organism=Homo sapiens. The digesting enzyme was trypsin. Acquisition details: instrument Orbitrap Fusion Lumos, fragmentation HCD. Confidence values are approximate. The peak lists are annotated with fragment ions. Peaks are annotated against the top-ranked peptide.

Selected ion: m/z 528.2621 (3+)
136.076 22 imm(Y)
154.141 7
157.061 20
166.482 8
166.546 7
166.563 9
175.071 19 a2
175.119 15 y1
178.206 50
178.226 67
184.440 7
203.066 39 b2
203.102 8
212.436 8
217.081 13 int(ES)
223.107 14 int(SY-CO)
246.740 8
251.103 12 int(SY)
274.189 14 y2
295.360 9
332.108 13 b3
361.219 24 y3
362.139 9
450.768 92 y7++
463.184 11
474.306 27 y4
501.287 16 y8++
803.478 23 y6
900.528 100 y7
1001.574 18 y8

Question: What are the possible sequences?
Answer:
  SDESYTPSK[GG]ISVR (0.99)

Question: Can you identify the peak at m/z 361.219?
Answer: The m/z 361.219 peak is y3, meaning the last 3 residues (SVR), charge 1+.